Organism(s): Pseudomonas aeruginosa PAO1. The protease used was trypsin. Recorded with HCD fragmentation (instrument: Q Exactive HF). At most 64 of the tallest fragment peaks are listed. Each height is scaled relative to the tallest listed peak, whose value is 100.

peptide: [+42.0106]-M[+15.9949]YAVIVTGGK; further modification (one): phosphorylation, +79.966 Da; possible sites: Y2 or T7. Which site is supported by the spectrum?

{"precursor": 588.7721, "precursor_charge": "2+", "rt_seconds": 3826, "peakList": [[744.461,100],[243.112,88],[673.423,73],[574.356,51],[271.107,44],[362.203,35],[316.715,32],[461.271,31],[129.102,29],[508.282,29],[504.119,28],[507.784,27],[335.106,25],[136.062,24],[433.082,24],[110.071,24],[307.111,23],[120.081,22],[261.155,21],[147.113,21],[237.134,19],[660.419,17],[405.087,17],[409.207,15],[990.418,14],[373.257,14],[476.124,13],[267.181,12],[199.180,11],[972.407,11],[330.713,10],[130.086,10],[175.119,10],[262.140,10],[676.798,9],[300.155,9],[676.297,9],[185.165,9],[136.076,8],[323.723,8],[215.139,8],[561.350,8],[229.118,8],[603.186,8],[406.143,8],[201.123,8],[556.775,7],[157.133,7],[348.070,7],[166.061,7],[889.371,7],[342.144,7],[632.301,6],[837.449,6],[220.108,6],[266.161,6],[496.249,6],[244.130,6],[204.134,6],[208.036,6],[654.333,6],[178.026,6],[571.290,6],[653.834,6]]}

The site that agrees with y6 at 574.356, y7 at 673.423 and y8 at 744.461 is Y2 and not T7. Modified at Y2: [+42.0106]-M[+15.9949]Y[+79.9663]AVIVTGGK.

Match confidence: 0.99
Explained peaks:
129.10,y1-H2O
130.09,y1-NH3
136.08,imm Y
147.11,y1
204.13,y2
244.13,y3-NH3
261.16,y3
362.20,y4
405.09,a2
433.08,b2
461.27,y5
476.12,a3
504.12,b3
556.78,p-CH4SO++
574.36,y6
603.19,b4
673.42,y7
744.46,y8